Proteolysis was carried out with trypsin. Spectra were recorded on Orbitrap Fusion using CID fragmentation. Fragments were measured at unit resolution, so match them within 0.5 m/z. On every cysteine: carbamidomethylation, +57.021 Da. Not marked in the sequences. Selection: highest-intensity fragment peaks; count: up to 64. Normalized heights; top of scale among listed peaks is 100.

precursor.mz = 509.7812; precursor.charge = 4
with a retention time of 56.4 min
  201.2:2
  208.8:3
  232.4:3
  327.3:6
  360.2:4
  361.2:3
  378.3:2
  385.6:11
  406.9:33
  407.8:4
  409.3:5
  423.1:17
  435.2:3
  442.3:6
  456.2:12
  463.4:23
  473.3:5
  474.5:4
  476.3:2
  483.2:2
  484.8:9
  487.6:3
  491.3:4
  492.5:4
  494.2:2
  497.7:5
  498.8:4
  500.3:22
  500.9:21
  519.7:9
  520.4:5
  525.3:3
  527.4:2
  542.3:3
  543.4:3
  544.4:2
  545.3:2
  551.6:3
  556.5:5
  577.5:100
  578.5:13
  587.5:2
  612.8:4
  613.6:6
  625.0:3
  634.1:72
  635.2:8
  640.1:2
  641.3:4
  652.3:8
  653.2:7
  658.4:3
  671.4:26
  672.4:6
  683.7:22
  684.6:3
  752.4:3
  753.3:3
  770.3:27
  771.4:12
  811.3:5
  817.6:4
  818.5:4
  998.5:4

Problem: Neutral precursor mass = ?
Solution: Using (m/z − 1.00728) × 4, the mass is 2035.096 Da.

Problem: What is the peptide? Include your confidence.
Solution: TPGEASQVIDLLGSHDLKR (confidence 0.99)

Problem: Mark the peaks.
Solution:
y7++	406.9
y8++	463.4
y9++	519.7
y10++	577.5
y11++	634.1
y11+++	423.1
y12++	683.7
b5	456.2
b7	671.4
b8	770.3
b10	998.5
b6-H2O	525.3
b8-H2O	752.4
y10+++ or b8++	385.6
b7 isotope	672.4
b8 isotope	771.4

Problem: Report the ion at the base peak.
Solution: That peak, m/z 577.5, is y10++: the last 10 residues (DLLGSHDLKR), charge 2+.

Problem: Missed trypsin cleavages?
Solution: Yes; the enzyme missed 1, after K18.